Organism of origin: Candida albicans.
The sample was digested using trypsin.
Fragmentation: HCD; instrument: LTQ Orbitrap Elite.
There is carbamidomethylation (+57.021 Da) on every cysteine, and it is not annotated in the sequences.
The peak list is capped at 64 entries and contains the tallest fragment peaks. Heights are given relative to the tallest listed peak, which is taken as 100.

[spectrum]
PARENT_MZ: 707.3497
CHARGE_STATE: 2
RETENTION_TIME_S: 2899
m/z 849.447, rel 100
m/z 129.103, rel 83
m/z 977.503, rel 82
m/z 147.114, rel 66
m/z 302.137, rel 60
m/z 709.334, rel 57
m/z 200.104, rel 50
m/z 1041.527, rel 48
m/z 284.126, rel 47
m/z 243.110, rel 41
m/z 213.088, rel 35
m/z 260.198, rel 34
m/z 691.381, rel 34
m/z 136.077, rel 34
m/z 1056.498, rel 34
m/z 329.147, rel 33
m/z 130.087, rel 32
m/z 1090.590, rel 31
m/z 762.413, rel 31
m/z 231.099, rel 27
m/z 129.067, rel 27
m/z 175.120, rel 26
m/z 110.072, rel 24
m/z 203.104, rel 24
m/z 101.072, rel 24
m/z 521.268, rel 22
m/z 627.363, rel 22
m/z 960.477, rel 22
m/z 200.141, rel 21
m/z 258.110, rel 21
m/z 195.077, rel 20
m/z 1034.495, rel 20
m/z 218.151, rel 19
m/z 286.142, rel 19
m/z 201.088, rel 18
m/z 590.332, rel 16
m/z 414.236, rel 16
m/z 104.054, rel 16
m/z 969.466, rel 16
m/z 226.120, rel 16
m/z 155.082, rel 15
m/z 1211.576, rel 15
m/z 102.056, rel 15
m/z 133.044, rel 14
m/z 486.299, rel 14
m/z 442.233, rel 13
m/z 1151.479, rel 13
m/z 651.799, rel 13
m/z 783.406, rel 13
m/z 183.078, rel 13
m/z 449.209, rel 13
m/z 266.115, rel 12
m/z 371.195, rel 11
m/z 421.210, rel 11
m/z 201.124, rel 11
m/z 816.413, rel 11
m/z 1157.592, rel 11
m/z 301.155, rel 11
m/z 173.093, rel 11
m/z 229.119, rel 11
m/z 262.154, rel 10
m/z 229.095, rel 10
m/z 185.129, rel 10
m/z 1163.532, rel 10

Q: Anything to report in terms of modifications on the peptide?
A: Yes: acetylation on the N-terminus.

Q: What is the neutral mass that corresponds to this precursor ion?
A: 1412.685 Da [(m/z − 1.00728) × 2].

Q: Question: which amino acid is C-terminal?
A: Lysine [K].

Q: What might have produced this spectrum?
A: (+42.01)-STAAPQENSPELK - near certain

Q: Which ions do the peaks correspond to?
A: 147.114 (y1); 260.198 (y2); 486.299 (y4); 816.413 (y7); 1041.527 (y9); 521.268 (y9(2+)); 231.099 (b2); 302.137 (b3); 129.103 (y1-18); 130.087 (y1-17); 213.088 (b2-18); 284.126 (b3-18); 102.056 (a1); 203.104 (a2); 101.072 (imm Q)

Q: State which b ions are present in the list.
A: b2 and b3.

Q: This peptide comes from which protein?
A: Mitochondrial inner membrane protease ATP23 (ATP23, Q59Z51), residues 2 to 14.

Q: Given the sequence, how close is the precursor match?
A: Calculation gives m/z 707.3464, hence an error of +4.6 ppm.